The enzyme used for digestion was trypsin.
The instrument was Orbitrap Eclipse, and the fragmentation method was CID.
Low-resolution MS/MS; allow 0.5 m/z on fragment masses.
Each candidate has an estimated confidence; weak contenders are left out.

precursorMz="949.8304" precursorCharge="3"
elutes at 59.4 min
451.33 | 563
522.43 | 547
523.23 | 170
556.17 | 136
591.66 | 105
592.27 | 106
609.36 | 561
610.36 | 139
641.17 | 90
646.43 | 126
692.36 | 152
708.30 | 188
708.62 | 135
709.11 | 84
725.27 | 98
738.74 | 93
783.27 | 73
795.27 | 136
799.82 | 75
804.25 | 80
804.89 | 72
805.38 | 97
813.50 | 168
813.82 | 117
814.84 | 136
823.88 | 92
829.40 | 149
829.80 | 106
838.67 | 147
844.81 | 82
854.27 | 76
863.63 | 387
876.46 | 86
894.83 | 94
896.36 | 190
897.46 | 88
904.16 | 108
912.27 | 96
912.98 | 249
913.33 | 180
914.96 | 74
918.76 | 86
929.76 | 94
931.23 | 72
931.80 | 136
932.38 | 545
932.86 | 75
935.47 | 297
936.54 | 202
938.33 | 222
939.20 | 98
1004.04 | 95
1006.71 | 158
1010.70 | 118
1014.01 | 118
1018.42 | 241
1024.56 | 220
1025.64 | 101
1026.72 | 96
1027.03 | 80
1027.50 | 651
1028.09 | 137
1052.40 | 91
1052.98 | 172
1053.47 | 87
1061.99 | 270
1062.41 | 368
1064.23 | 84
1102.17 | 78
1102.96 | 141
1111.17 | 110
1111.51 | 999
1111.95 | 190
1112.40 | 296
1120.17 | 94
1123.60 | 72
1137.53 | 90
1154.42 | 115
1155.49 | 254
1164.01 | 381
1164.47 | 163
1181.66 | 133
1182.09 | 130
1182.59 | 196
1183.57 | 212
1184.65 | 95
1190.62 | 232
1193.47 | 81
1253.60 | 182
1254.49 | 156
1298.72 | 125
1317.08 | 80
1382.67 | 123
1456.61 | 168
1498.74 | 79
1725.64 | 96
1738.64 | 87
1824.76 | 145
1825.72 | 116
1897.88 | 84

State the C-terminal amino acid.
K, lysine.

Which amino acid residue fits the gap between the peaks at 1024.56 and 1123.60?
Gap: 99.04 | Match: valine (V) | Residue mass: 99.07

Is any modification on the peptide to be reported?
Yes; a TMTpro tag on the N-terminus and a TMTpro tag on K23.

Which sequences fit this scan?
(+304.21)-TSTTDETAAAQDEVVAGTSVSAK(+304.21) (prob. 99%)

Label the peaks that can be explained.
451.33: y1; 522.43: y2; 609.36: y3; 708.30: y4; 1024.56: y8; 1123.60: y9; 1111.51: b8; 1182.59: b9; 1253.60: b10; 813.50: b13 2+; 1027.03: b18 2+; 1120.17: b20 2+; 1164.01: b21 2+; 1111.17: b20-H2O 2+; 610.36: y3 iso1; 1025.64: y8 iso1; 1254.49: b10 iso1